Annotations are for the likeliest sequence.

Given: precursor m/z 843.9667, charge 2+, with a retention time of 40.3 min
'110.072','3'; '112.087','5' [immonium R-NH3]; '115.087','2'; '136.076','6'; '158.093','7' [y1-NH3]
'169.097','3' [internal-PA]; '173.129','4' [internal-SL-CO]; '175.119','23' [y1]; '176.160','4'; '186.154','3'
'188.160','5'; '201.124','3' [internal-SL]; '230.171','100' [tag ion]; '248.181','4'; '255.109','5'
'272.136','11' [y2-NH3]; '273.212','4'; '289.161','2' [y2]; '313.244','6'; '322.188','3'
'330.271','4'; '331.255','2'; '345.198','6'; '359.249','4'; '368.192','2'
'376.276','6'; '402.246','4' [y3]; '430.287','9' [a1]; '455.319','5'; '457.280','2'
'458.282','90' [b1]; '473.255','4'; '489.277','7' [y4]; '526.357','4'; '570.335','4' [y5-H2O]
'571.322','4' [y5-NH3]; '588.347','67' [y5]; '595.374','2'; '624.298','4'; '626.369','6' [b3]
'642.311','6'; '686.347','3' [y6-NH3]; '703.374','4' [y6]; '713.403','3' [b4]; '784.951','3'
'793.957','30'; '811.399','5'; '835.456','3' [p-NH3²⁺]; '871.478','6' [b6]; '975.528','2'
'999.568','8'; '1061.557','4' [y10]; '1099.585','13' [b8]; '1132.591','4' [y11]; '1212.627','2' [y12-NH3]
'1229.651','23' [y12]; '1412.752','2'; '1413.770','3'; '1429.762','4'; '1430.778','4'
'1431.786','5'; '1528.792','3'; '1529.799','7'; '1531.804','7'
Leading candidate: [+229.1629]-K[+100.0160]PASGTLDVSLNR
Reliability: 90%
Modifications: a TMT 6/10/11-plex tag on the N-terminus and succinylation on K1
Molecular formula: C69[13C]4H124N19[15N]O25
Error: +2.2 ppm
Matched intensity: 70%
Bonds covered: 11 of 12
Protein match: COP9 signalosome complex subunit 8 (Cops8, Q8VBV7)
Protein positions: 166-178
Species: Mus musculus
Observed mass: 1685.919 Da

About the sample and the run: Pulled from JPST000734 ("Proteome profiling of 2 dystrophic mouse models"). The sample material stems from Mus musculus. The proteins underwent trypsin digestion. Precursors were fragmented using HCD; instrument: Q Exactive.